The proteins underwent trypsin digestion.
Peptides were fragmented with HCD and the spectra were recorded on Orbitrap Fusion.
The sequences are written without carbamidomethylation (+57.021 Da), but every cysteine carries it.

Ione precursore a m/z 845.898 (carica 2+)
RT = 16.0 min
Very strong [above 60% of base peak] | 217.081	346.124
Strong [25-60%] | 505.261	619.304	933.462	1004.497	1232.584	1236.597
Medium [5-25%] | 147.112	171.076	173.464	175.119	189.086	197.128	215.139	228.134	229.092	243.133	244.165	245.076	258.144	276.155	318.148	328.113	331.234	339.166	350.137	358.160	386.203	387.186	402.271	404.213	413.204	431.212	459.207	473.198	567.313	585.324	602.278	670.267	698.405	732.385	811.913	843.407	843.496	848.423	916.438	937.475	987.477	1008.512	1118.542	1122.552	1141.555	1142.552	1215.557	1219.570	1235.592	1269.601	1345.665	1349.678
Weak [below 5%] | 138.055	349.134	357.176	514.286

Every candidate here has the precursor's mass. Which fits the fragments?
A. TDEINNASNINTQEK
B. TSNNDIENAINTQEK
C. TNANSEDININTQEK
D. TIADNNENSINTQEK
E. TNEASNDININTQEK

A, peptide TDEINNASNINTQEK. b and y ion matches: 14 for A, 7 for B, 6 for C, 8 for D and 6 for E.

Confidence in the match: high, 99%
Interpreted peaks: y1 = 147.11, y2 = 276.16, y3 = 404.21, y4 = 505.26, y5 = 619.30, y6 = 732.39, y8 = 933.46, y9 = 1004.50, y10 = 1118.54, y11 = 1232.58, y12 = 1345.67, b2 = 217.08, b3 = 346.12, b4 = 459.21, y2-H2O = 258.14, y3-H2O = 386.20, y3-NH3 = 387.19, y5-NH3 = 602.28, y8-NH3 = 916.44, y9-NH3 = 987.48, y11-NH3 = 1215.56, b3-H2O = 328.11, b6-NH3 = 670.27, a2 = 189.09, a4 = 431.21, int(EI-CO) = 215.14, int(IN) = 228.13, int(NN) = 229.09, int(EI) = 243.13, int(DE) = 245.08, int(EIN-H2O) = 339.17, int(EIN) = 357.18, int(DEI) = 358.16, int(NTQE) = 473.20